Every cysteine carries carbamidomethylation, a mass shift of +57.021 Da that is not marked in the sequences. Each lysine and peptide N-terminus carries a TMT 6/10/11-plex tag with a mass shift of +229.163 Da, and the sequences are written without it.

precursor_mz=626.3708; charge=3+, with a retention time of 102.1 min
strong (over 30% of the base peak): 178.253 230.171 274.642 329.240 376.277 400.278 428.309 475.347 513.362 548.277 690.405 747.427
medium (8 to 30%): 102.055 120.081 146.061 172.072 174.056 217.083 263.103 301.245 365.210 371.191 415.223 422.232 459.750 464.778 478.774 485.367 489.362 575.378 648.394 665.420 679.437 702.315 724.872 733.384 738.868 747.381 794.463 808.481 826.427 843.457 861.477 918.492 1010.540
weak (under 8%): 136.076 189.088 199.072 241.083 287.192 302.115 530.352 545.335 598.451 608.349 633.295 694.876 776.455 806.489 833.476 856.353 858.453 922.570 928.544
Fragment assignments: {"immonium E": 102.055, "cleaved tag": 230.171, "a1": 301.245, "b1": 329.240, "b4^2": 365.210, "y1": 376.277, "b5^2": 422.232, "b6^2": 478.774, "y2": 489.362, "y3": 679.437, "b9^2": 694.876, "y4": 808.481, "b5-NH3": 826.427, "b5": 843.457}
ID: VREDNLIEW(kyn)LK [90%]
Modifications: oxidation to kynurenine on W9; Elemental formula: C79[13C]8H143N19[15N]2O24; Precursor mass error: +4.4 ppm; Matched intensity: 28%; Backbone bonds with an ion: 8 of 10; From protein: L-gulonate 3-dehydrogenase (Dhaf_3999, B8FSZ3); Position in protein: 300-310; Measured neutral mass: 1876.091 Da; Residues the ladder does not order: R2-D4

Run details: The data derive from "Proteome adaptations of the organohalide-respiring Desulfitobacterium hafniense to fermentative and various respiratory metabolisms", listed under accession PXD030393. The sample derives from Desulfitobacterium hafniense DCB-2. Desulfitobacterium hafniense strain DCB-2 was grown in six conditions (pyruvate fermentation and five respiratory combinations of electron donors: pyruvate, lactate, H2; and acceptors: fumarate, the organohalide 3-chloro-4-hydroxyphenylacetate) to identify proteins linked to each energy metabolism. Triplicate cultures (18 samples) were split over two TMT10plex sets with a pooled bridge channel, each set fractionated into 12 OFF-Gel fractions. Conditions of this sample: strain: DCB-2; material: cells; extract: OFF-Gel peptide fraction; fraction: 03. The proteins underwent trypsin digestion. Peptides were fragmented with HCD and the spectra were recorded on Orbitrap Fusion Lumos.